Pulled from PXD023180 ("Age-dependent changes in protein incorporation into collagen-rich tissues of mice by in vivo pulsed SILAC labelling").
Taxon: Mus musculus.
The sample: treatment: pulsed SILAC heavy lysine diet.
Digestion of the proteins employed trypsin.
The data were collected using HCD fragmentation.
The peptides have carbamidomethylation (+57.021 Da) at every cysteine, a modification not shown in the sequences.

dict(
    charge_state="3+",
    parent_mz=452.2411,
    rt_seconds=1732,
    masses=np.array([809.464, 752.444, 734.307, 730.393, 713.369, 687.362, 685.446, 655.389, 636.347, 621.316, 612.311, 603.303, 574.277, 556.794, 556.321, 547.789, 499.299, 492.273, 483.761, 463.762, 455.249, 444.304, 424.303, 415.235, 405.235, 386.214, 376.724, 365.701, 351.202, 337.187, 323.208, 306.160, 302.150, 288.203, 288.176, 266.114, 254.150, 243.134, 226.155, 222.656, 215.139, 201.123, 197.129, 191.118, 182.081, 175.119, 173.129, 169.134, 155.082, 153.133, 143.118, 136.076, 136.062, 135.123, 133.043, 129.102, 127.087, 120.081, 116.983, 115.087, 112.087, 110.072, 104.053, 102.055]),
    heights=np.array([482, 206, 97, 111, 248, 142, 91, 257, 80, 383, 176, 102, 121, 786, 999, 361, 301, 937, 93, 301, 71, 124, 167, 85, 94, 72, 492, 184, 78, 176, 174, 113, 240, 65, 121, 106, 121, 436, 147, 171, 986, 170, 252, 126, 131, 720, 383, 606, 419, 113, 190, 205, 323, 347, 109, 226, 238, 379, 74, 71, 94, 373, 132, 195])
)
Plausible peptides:
1. LEEGPVGNDIRR [0.99]
Modifications: none; Error: +1.0 ppm; Backbone bonds with an ion: 9 of 11; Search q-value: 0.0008; Protein's organism: Mus musculus; Precursor neutral mass: 1353.701 Da
Peaks accounted for:
y1+: 175.119
y3+: 444.304
y3++: 222.656
y5++: 337.187
y6+: 730.393
y6++: 365.701
y7++: 415.235
y8++: 463.762
y9++: 492.273
y10++: 556.794
y11++: 621.316
b2+: 243.134
y6-NH3+: 713.369
y8-NH3++: 455.249
y9-NH3++: 483.761
y10-H2O++: 547.789
y11-H2O++: 612.311
a2+: 215.139
internal-GPV: 254.150
imm. E: 102.055
imm. R-NH3: 112.087